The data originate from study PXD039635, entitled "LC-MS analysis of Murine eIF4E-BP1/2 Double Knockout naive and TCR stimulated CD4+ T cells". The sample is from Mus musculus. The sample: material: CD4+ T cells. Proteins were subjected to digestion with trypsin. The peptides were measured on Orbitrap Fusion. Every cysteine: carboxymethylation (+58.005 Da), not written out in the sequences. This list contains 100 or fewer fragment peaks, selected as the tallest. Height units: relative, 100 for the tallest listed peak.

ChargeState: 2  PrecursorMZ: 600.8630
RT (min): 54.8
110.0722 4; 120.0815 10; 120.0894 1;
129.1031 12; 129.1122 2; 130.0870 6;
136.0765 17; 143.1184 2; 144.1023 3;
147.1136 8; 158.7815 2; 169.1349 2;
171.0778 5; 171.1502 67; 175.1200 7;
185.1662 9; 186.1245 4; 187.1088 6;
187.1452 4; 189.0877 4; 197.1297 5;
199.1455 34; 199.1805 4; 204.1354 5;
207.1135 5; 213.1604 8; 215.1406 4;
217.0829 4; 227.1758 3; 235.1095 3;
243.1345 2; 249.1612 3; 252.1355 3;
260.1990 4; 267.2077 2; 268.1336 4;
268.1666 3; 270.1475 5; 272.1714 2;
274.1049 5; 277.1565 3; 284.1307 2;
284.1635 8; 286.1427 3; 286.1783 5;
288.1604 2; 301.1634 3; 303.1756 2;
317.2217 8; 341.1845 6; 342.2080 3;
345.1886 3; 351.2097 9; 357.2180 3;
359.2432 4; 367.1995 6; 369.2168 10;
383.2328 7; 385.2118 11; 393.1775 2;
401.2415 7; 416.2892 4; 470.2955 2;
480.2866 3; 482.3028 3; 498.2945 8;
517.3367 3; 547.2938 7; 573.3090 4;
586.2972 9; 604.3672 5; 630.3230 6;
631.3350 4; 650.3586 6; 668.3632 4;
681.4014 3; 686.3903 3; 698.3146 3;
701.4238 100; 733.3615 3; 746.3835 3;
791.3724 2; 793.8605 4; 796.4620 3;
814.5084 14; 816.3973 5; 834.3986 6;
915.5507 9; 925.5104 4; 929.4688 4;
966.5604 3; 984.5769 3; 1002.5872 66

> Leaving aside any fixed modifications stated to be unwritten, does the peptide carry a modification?
None to report.

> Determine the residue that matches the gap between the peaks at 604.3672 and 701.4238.
A residue mass of 97.0528, that of proline (P), matches the observed gap of 97.0566.

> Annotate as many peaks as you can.
147.1136 [y1 +K], 204.1354 [y2 +G], 317.2217 [y3 +L], 416.2892 [y4 +V], 517.3367 [y5 +T], 604.3672 [y6 +S], 701.4238 [y7 +P], 814.5084 [y8 +L], 915.5507 [y9 +T], 1002.5872 [y10 +S], 199.1455 [b2 +VV], 286.1783 [b3 +S], 129.1031 [y1-H2O], 130.0870 [y1-NH3], 186.1245 [y2-H2O], 187.1088 [y2-NH3], 342.2080 [y7-H2O^2+], 984.5769 [y10-H2O], 268.1666 [b3-H2O], 369.2168 [b4-H2O], 482.3028 [b5-H2O], 171.1502 [a2], 171.0778 [internal ST-H2O], 185.1662 [internal VL-CO], 187.1452 [internal TL-CO], 189.0877 [internal ST], 197.1297 [internal TL-H2O], 213.1604 [internal VL], 215.1406 [internal TL], 286.1427 [internal PST], 385.2118 [internal PSTV], 401.2415 [internal VSTL], 498.2945 [internal PSTVL]

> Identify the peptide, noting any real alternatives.
VVSTLPSTVLGK [99%]

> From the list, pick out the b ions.
b2 and b3.

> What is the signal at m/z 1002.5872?
m/z: 1002.5872 | Ion: y10 | Description: the last 10 residues (STLPSTVLGK), charge 1+

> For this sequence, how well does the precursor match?
Calc. m/z 600.8635, error -0.9 ppm.

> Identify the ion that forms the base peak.
You are looking at y7 at m/z 701.4238, which corresponds to the last 7 residues (PSTVLGK), charge 1+.